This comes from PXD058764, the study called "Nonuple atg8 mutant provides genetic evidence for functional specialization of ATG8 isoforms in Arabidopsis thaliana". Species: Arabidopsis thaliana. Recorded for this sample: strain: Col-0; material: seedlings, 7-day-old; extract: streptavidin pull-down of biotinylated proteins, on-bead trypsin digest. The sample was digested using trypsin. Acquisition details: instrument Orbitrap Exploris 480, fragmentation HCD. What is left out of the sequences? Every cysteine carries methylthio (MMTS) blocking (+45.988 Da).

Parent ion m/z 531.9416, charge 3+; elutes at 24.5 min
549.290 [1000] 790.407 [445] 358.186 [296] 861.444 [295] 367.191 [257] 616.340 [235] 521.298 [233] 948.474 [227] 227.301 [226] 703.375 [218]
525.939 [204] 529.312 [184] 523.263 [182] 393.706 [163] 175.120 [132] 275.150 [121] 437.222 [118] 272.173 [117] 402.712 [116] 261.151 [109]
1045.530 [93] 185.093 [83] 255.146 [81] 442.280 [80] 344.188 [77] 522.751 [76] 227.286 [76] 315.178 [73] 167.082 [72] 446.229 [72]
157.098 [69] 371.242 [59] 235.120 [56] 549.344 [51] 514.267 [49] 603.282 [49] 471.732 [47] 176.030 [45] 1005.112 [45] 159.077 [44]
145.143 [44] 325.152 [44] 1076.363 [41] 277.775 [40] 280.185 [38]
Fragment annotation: y1 = 175.120; y2 = 272.173; y3 = 371.242; y4 = 442.280; y5 = 529.312; y6 = 616.340; y7 = 703.375; y8 = 790.407; y9 = 861.444; y10 = 948.474; y11 = 1045.530; y11++ = 523.263; b2 = 159.077; b3 = 315.178; b5 = 549.290; b5++ = 275.150; b7++ = 367.191; b8++ = 402.712; b9++ = 446.229; y2-NH3 = 255.146; y11-H2O++ = 514.267; b7-H2O++ = 358.186; b8-H2O++ = 393.706; b9-H2O++ = 437.222; b13-H2O++ = 603.282; a5 = 521.298; precursor-H2O+++ = 525.939; int. PS-CO = 157.098; int. PS-H2O = 167.082; int. PS = 185.093; int. PH = 235.120
Rank 1: ASRPHPSASSSSAVPR, confident
Modifications: none | Chemical formula: C65H108N24O23 | Theoretical neutral mass: 1592.8019 Da | Bond coverage: 13 of 15 | Precursor neutral mass: 1592.803 Da